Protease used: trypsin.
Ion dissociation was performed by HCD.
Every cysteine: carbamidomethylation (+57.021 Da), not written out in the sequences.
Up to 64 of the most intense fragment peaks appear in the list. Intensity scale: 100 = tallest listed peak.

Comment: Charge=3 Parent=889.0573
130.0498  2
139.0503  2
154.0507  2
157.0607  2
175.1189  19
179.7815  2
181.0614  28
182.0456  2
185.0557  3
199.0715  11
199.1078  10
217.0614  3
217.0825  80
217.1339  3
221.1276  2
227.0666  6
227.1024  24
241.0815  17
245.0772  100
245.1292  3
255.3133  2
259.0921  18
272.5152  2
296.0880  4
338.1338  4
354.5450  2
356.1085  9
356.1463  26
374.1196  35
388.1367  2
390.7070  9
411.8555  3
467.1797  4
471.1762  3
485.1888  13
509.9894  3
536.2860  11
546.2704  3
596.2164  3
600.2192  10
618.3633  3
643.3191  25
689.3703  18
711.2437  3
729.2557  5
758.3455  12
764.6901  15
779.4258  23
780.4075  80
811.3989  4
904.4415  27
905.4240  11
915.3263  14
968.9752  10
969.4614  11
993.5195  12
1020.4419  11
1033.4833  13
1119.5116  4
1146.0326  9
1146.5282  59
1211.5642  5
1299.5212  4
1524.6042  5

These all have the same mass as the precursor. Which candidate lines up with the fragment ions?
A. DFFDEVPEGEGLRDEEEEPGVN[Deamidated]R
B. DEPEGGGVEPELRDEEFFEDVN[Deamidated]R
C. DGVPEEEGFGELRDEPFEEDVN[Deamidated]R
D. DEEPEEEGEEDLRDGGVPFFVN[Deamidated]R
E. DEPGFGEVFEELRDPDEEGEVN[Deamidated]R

Candidate D.

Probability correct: 99%
Marked peaks:
175.1189,y1
536.2860,y4
780.4075,y6
390.7070,y6^2
993.5195,y9
689.3703,y12^2
811.3989,y14^2
904.4415,y16^2
1033.4833,y18^2
1146.5282,y20^2
764.6901,y20^3
245.0772,b2
374.1196,b3
471.1762,b4
600.2192,b5
729.2557,b6
915.3263,b8
546.2704,y10-NH3^2
227.0666,b2-H2O
356.1085,b3-H2O
711.2437,b6-H2O
217.0825,a2
199.1078,internal-EP-CO
217.1339,internal-PF-CO
227.1024,internal-EP
241.0815,internal-EE-H2O
245.1292,internal-PF
259.0921,internal-EE
338.1338,internal-EEP-H2O
356.1463,internal-EEP
388.1367,internal-EEE
485.1888,internal-EEPE